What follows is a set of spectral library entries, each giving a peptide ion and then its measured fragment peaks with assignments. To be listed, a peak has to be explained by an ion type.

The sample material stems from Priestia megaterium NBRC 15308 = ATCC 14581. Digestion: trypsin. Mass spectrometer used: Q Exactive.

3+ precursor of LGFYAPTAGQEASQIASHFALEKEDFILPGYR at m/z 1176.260
#1 [242.149, 98] internal-QI
#2 [252.134, 100] internal-APT-H2O
#3 [270.145, 59] internal-APT
#4 [283.144, 116] internal-FY-CO
#5 [311.138, 55] internal-FY
#6 [318.181, 181] b3
#7 [368.161, 433] internal-GFY
#8 [439.197, 272] internal-GFYA
#9 [455.226, 84] internal-PTAGQ
#10 [475.230, 200] y4-NH3
#11 [492.256, 938] y4
#12 [584.264, 62] internal-PTAGQE
#13 [605.340, 317] y5
#14 [718.425, 125] y6
#15 [865.492, 999] y7
#16 [980.518, 304] y8
#17 [1237.659, 404] y10
#18 [1366.700, 264] y11
#19 [1550.821, 429] y13
#20 [1697.887, 418] y14
#21 [1834.943, 213] y15
#22 [1921.976, 80] y16
#23 [1922.981, 113] y16 iso1
#24 [1993.024, 235] y17
#25 [2217.127, 211] y19-NH3
#26 [2321.196, 151] y20
#27 [2392.229, 186] y21
#28 [2504.250, 50] y22-NH3
#29 [2521.257, 109] y22
#30 [2632.323, 64] y23-NH3
#31 [2706.357, 245] y24
#32 [2777.378, 130] y25
#33 [2878.434, 78] y26
#34 [2975.488, 568] y27
#35 [3046.518, 122] y28
Conf.: secure

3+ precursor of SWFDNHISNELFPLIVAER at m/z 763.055
#1 [158.092, 19] y1-NH3
#2 [159.091, 119] immonium W
#3 [171.113, 34] internal-VA
#4 [175.119, 225] y1
#5 [183.149, 254] internal-PL-CO
#6 [201.087, 20] internal-AE
#7 [201.123, 20] internal-IS
#8 [202.082, 18] internal-SN
#9 [211.144, 276] internal-PL
#10 [217.134, 22] internal-FP-CO
#11 [244.092, 17] internal-NE
#12 [245.128, 24] internal-FP
#13 [246.124, 147] a2
#14 [274.118, 131] b2
#15 [287.134, 22] y2-NH3
#16 [324.228, 130] internal-PLI
#17 [358.170, 34] y3-NH3
#18 [367.136, 31] internal-DNH
#19 [375.197, 62] y3
#20 [423.296, 29] internal-PLIV
#21 [452.224, 17] internal-NHIS
#22 [457.240, 21] y4-NH3
#23 [474.267, 216] y4
#24 [480.217, 23] internal-DNHI
#25 [514.204, 44] internal-FDNH
#26 [587.351, 364] y5
#27 [700.435, 164] y6
#28 [759.316, 18] a6
#29 [770.296, 19] b6-NH3
#30 [780.460, 38] y7-NH3
#31 [787.314, 58] b6
#32 [797.487, 999] y7
#33 [900.395, 73] b7
#34 [944.556, 229] y8
#35 [1057.643, 36] y9
#36 [1230.522, 94] b10
#37 [1343.608, 46] b11
Conf.: secure